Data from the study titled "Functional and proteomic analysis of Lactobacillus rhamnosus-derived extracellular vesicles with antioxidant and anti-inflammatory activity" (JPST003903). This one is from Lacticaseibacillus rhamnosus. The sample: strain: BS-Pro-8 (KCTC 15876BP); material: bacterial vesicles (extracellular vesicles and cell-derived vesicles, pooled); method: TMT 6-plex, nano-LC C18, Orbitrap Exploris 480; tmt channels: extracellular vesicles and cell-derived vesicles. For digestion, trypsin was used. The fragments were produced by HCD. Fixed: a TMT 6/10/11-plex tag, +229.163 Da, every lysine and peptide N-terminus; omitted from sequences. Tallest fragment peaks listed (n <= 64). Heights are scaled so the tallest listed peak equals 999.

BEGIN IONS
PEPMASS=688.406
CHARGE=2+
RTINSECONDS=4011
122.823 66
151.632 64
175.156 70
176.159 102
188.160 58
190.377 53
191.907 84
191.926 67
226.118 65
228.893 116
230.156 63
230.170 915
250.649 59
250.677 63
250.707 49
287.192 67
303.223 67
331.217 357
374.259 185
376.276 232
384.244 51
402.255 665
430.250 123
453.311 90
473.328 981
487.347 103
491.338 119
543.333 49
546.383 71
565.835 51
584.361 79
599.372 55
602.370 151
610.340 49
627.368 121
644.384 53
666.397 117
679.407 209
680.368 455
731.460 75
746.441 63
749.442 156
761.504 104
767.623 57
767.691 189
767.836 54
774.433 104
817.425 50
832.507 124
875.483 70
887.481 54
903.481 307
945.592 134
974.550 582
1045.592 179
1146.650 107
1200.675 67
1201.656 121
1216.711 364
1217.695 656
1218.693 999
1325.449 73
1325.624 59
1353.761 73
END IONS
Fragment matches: 226.118 internal PQ, 230.170 tag ion, 303.223 a(1)+, 331.217 b(1)+, 374.259 a(2)+, 376.276 y(1)+, 384.244 b(2)-H2O+, 402.255 b(2)+, 430.250 y(5)-H2O++, 473.328 y(2)+, 584.361 y(3)-H2O+, 599.372 a(4)+, 602.370 y(3)+, 610.340 b(4)-NH3+, 627.368 b(4)+, 746.441 a(5)+, 749.442 y(4)+, 774.433 b(5)+, 875.483 a(6)+, 903.481 b(6)+, 974.550 y(6)+, 1045.592 y(7)+
Peptide candidates:
- TAPQFEPK (0.99)
Modified residues: only the fixed ones
Molecular formula: C58[13C]8H104N12[15N]2O17
Theoretical neutral mass: 1374.7913 Da
Share of listed intensity explained: 50%
Backbone bonds with an ion: 6 of 7
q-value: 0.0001
Protein: GTPase Obg (obgE, A0AAP8J200)
Location: 334-341
Protein's organism: Lacticaseibacillus rhamnosus
Measured neutral mass: 1374.797 Da
Residues whose order the peaks leave open: P3-Q4